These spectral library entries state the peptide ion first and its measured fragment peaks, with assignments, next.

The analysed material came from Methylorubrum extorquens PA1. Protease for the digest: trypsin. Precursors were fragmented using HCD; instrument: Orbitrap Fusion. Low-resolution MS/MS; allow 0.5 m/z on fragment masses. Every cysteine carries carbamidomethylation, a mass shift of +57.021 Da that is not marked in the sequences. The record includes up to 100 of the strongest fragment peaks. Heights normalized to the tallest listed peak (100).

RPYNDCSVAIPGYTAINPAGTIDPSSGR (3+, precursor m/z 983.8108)
[136.0:12]
[155.1:17]
[242.2:10]
[318.2:52]
[327.2:10]
[343.3:18]
[391.2:23]
[401.3:24]
[416.5:10]
[419.5:19]
[428.1:9]
[430.0:12]
[438.3:13]
[462.2:12]
[472.3:43]
[485.6:13]
[486.8:12]
[487.7:37]
[488.6:22]
[497.1:17] "b8++"
[503.4:93] "y5"
[504.4:27] "y5 isotope"
[520.3:12]
[527.1:11]
[529.3:34] "y11++"
[530.0:14]
[531.3:19] "b4"
[532.5:61] "b9++"
[533.2:15]
[536.3:24]
[537.1:12]
[569.9:14]
[586.5:62] "y12++"
[589.2:23]
[603.5:11]
[613.8:26]
[618.4:45] "y6"
[619.4:16] "y6 isotope"
[637.4:11]
[638.3:13]
[641.2:15]
[643.2:12]
[657.6:29]
[668.5:20]
[699.7:16]
[700.5:18]
[706.7:10]
[717.5:38]
[734.5:15]
[747.5:17] "b13++"
[759.0:12]
[760.3:13]
[776.8:11]
[777.6:9]
[780.5:9]
[782.7:29]
[783.6:20]
[785.3:11]
[789.3:12]
[798.6:16]
[824.8:37]
[825.7:42]
[833.8:31] "b15++"
[834.4:14]
[838.0:12]
[846.8:15]
[866.1:11]
[869.1:11]
[878.2:16]
[887.9:18] "y18++"
[888.7:11]
[889.9:30] "b16++"
[890.9:9]
[895.5:16]
[927.5:11]
[935.2:14]
[946.6:13]
[951.4:9]
[960.6:14] "y10"
[971.7:10]
[978.8:26]
[993.5:10]
[998.8:10]
[1009.0:11]
[1035.9:10]
[1039.7:11]
[1040.8:10]
[1041.9:17]
[1057.6:67] "y11"
[1058.3:23]
[1063.6:19] "b9"
[1120.6:13]
[1151.1:13]
[1171.8:34] "y12"
[1172.5:17]
[1176.7:100] "b10"
[1177.7:29] "b10 isotope"
[1182.7:11]
[1272.2:10]
[1360.9:10]
Probability: 99%

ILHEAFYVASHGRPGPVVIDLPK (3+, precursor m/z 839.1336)
[129.2:11] "y1-H2O"
[226.2:8]
[244.2:21] "y2"
[279.3:5]
[346.3:4]
[348.3:5]
[349.1:14]
[356.3:3]
[357.3:10] "y3"
[364.6:15]
[374.3:3]
[398.4:3]
[412.3:4]
[419.4:4]
[455.3:5]
[467.3:5]
[481.4:5]
[483.2:7]
[487.2:4]
[493.4:8] "b4"
[511.2:4]
[526.7:6]
[531.1:3]
[532.5:7]
[556.6:4]
[564.5:5] "b5"
[569.5:7]
[578.9:4]
[580.4:6]
[598.4:5]
[607.7:7]
[609.5:9]
[611.6:4]
[615.9:14]
[625.4:4]
[627.6:4]
[637.3:7]
[639.6:4]
[642.1:3]
[645.2:3]
[649.4:4]
[666.1:6]
[668.8:4]
[678.5:3]
[684.2:5]
[690.3:6]
[691.5:4]
[693.5:3]
[698.8:5]
[708.6:25]
[709.6:4]
[711.4:5] "b6"
[718.4:3]
[722.6:15]
[726.3:7]
[736.4:5]
[739.8:9]
[740.5:6]
[742.6:5]
[758.3:15]
[764.2:100] "y21+++"
[765.2:3]
[766.2:4]
[772.3:3]
[790.7:8]
[801.9:10]
[807.0:5]
[812.4:6]
[816.5:4]
[821.6:11] "y16++"
[830.5:9]
[833.5:6]
[841.6:8]
[861.2:5]
[866.6:6]
[872.5:3]
[875.6:5]
[889.4:7]
[899.1:4]
[903.4:17] "y17++"
[916.2:3]
[965.5:4]
[967.6:9] "y18-H2O++"
[976.8:15] "y18++"
[977.9:12]
[1012.3:42] "y19++"
[1013.3:9]
[1023.6:6]
[1024.7:8]
[1068.4:8]
[1071.8:7]
[1072.7:4]
[1077.0:32] "y20++"
[1077.8:8]
[1080.5:22] "b20++"
[1137.2:25]
[1138.3:6]
[1145.5:10] "y21++"
[1230.8:5]
[1231.7:4]
Probability: 99%

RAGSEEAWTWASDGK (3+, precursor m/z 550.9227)
[129.2:19] "a1 or y1-H2O"
[130.1:87]
[147.1:11] "y1"
[159.0:90] "imm W"
[170.1:9]
[185.2:89]
[186.2:14]
[187.0:22] "b4++"
[204.2:13] "y2"
[207.1:7]
[213.1:39]
[214.1:12]
[228.2:23] "b2"
[243.1:13]
[260.3:7]
[288.2:9]
[293.1:7]
[301.2:6] "y3-H2O"
[310.3:7]
[316.1:9]
[319.1:22] "y3"
[320.0:9]
[323.7:10]
[327.0:7]
[331.5:8]
[332.3:14] "y6++"
[341.2:8]
[342.6:9]
[382.7:13] "y7++"
[406.4:31] "y4"
[407.3:8] "y4 isotope"
[408.4:6]
[429.3:6]
[430.5:18]
[434.5:7]
[436.4:7]
[440.9:7]
[444.5:10] "b8++"
[458.4:13]
[461.9:6]
[470.4:7]
[477.4:59] "y5"
[478.1:14]
[484.5:6]
[500.4:10]
[501.4:13] "b5"
[502.2:12]
[506.2:15]
[533.9:7]
[539.9:11]
[545.3:9] "precursor-H2O+++"
[548.3:10]
[570.4:11]
[571.6:7]
[579.2:10]
[601.8:7]
[603.4:9]
[606.0:18]
[613.2:7]
[615.0:6]
[617.8:7]
[630.4:68] "b6"
[631.5:8] "b6 isotope"
[634.6:9]
[651.7:9]
[659.9:7]
[663.3:100] "y6"
[664.4:11] "y6 isotope"
[673.5:14]
[680.1:11]
[683.6:10]
[690.9:6]
[701.6:85] "b7"
[702.6:16] "b7 isotope"
[711.3:18]
[718.7:8]
[719.6:84]
[720.7:7]
[725.4:9]
[736.5:11]
[743.8:11]
[752.7:59] "b14++"
[753.4:16]
[760.7:9]
[764.6:52] "y7"
[765.5:12] "y7 isotope"
[769.5:18]
[770.5:7]
[774.6:11]
[775.6:10]
[787.7:7]
[803.3:9]
[859.6:18]
[887.5:19] "b8"
[888.5:6] "b8 isotope"
[922.6:18]
[923.7:14]
[970.6:16]
[996.7:7]
[1078.6:8]
Probability: 99%